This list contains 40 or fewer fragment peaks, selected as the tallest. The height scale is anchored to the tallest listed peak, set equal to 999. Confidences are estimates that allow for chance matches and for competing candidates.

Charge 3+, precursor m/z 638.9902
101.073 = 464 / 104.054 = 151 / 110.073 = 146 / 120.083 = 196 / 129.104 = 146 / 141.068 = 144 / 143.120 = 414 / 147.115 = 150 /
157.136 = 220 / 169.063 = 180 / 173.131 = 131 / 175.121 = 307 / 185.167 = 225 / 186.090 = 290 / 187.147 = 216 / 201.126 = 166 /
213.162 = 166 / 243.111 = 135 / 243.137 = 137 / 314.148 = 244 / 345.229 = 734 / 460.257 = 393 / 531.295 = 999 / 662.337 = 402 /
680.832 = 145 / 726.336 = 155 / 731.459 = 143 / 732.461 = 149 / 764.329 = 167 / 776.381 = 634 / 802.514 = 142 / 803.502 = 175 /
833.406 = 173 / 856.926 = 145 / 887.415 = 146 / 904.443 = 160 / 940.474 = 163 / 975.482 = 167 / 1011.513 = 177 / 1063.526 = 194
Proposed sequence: ANQLQHFTAQNMADGLR
ID confidence: firm
Theoretical neutral mass: 1913.9166 Da
Precursor mass error: +16.8 ppm
Intensity explained: 65%
Cleavages seen: 11 of 16
Fragment assignments:
531.30 → y5+
345.23 → y3+
776.38 → y7+
101.07 → imm Q
662.34 → y6+
460.26 → y4+
175.12 → y1+
186.09 → b2+
314.15 → b3+
120.08 → imm F
169.06 → b2-NH3+
1011.51 → b9+
975.48 → y9+
940.47 → b8+
904.44 → y8+
104.05 → imm M
110.07 → imm H
887.42 → y8-NH3+
680.83 → y12++
856.93 → y15-NH3++
243.11 → int. NQ

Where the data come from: Experimental condition: material: bacterial cells; medium: meat simulation medium; time: exponential growth phase. Proteins were cut into peptides with trypsin. The mass spectrometer used was Q Exactive HF-X, with HCD as the fragmentation method.